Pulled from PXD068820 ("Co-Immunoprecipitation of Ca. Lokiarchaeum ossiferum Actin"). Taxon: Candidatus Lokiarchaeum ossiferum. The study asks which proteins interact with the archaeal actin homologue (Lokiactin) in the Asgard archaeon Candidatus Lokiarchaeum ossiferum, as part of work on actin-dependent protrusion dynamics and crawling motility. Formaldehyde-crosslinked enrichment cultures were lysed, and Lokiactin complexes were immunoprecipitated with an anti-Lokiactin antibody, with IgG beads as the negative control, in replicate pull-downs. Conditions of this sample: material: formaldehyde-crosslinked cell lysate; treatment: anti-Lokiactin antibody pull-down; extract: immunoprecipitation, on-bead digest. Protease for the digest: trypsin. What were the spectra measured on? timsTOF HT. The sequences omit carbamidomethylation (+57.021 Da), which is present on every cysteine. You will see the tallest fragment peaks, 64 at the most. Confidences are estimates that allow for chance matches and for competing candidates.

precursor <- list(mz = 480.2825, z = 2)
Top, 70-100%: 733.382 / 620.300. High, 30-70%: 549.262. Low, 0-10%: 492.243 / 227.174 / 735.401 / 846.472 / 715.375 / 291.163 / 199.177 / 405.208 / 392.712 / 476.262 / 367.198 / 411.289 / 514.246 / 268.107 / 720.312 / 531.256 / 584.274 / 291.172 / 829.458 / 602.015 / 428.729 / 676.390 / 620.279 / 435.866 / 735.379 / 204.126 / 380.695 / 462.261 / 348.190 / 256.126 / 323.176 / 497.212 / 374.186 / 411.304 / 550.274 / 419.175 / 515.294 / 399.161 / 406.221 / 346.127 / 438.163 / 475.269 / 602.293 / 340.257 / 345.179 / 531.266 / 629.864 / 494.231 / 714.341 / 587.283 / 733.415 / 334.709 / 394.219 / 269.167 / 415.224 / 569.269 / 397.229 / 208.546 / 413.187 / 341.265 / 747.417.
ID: LIIAGSGGSGK [near certain]
Formula: C41H74N12O14 | Precursor mass error: +5.9 ppm | Cleavages seen: 8 of 10 | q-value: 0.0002 | Source protein: GTP-binding protein (NEF87_001439, A0ABY6HRF0) | Residues: 8-18 | Order taken from the database: S9-K11
Peaks accounted for:
y3 +SGK 291.163
y4 +G 348.190
y5 +G 405.208
y6 +S 492.243
y7 +G 549.262
y8 +A 620.300
y9 +I 733.382
y9++ 367.198
y10 +I 846.472
b2 +LI 227.174
b3 +I 340.257
b4 +A 411.289
y7-H2O 531.256
y8-H2O 602.293
y9-H2O 715.375
y10-NH3++ 415.224
a2 199.177